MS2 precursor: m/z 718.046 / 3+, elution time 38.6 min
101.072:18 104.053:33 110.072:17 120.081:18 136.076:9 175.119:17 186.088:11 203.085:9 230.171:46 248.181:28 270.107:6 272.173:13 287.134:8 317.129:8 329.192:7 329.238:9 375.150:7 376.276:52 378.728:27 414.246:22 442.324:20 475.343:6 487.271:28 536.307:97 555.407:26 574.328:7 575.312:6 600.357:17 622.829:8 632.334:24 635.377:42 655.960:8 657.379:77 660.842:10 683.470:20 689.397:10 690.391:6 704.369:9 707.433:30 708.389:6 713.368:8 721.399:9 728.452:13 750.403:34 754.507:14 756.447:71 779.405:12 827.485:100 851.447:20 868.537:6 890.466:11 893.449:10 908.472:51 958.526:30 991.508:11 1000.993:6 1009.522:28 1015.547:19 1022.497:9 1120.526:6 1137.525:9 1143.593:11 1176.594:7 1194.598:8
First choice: [TMT6plex]-AADIGVAMGQTGTDVC[Carbamidomethyl]K[TMT6plex], very high
Theoretical neutral mass: 2151.1070 Da; Backbone bonds with an ion: 14 of 16; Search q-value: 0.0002; From protein: Calcium-transporting ATPase type 2C member 1 (Atp2c1, Q64566); Residues: 654-670; Order taken from the database: A1-D3
Interpreted peaks:
376.276	y1
536.307	y2
635.377	y3
750.403	y4
851.447	y5
908.472	y6
1009.522	y7
1194.598	y9
487.271	b3
600.357	b4
657.379	b5
756.447	b6
827.485	b7
958.526	b8
1015.547	b9
890.466	y6-H2O
991.508	y7-H2O
1176.594	y9-H2O
728.452	a6
186.088	internal GQ
203.085	internal AM
287.134	internal GQT
317.129	internal MGQ
375.150	internal TGTD
101.072	Q immonium
104.053	M immonium
230.171	intact tag

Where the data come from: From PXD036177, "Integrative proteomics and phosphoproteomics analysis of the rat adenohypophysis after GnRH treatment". The sample analysed here came from Rattus norvegicus. Experimental condition: material: adenohypophysis; multiplexed conditions: negative control and GnRH (gonadorelin) treated. The peptides result from digestion with trypsin. Tandem mass spectra were obtained on Q Exactive HF by means of HCD fragmentation.